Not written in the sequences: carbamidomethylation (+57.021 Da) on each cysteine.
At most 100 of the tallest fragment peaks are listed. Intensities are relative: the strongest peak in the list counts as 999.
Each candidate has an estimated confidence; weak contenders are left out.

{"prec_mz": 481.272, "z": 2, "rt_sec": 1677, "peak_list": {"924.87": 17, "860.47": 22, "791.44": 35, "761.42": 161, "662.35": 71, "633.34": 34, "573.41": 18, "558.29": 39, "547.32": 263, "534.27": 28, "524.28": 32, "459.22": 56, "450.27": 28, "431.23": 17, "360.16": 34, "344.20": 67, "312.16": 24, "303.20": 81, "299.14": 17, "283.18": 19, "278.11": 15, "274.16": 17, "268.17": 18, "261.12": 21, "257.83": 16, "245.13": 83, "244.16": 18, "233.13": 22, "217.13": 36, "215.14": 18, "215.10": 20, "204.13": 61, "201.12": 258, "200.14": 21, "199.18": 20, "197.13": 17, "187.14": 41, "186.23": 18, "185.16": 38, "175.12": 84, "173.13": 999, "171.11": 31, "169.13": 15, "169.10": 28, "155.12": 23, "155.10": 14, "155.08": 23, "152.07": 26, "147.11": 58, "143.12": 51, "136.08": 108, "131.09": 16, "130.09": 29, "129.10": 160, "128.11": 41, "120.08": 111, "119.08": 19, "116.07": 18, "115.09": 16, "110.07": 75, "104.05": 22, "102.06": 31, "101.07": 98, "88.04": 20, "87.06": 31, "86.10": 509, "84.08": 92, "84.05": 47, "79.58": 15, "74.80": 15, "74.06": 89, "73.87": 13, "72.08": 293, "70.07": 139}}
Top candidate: TVVDPFVGK
Probability: 0.99
Runners-up: none
PTMs: none | Bond coverage: 7 of 8 | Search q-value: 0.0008 | From protein: Elongation factor G (fusA, E6MJ20) | Residues: 311-319 | Species: Pseudoramibacter alactolyticus | Stretches of unproven order: T1-V2
Assigned peaks:
147.11  y1 +K
204.13  y2 +G
303.20  y3 +V
450.27  y4 +F
547.32  y5 +P
274.16  y5^2
662.35  y6 +D
761.42  y7 +V
201.12  b2 +TV
129.10  y1-H2O
130.09  y1-NH3
74.06  a1
173.13  a2
215.10  int. VD
217.13  int. PF-CO
245.13  int. PF
312.16  int. VDP
344.20  int. PFV
360.16  int. DPF
459.22  int. VDPF
70.07  Imm-P
72.08  Imm-V
84.08  Imm-K-NH3
88.04  Imm-D
120.08  Imm-F

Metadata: Species listed for the study: Anaerostipes caccae and Pseudoramibacter alactolyticus. Experimental condition: material: cells; time: mid-exponential phase. Cleavage enzyme: trypsin. Mass spectrometer: Q Exactive. Fragmentation method: HCD.